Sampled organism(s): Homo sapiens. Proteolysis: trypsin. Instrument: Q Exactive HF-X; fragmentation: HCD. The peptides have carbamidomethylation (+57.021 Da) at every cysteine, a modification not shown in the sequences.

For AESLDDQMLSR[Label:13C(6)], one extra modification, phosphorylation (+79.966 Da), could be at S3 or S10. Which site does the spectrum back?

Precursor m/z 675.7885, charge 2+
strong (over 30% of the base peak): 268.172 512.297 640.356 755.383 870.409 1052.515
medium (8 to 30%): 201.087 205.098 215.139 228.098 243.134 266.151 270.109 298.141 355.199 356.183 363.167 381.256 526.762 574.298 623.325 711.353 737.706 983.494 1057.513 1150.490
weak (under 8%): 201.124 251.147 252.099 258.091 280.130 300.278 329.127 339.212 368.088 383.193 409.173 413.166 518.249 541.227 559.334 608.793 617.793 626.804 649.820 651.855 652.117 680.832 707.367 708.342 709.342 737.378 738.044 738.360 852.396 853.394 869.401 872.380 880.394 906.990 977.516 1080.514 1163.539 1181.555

The ion evidence from y2 at 268.172, y6 at 755.383 and y7 at 870.409 matches a modified S3 and not a modification on S10. The modified site is S3, giving AES[Phospho]LDDQMLSR[Label:13C(6)].

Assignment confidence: 99%
Peaks accounted for: b2 = 201.087; internal-LS = 201.124; y2-NH3 = 251.147; y2 = 268.172; b3-H3PO4 = 270.109; b3 = 368.088; y3 = 381.256; b4-H3PO4 = 383.193; y4 = 512.297; y9-H3PO4^2+ = 526.762; y5-NH3 = 623.325; p-H3PO4^2+ = 626.804; y5 = 640.356; y6-H2O = 737.378; y6-NH3 = 738.360; y6 = 755.383; y7-H2O = 852.396; y7 = 870.409; y8 = 983.494; y9-H3PO4 = 1052.515; y9 = 1150.490; y10-H3PO4 = 1181.555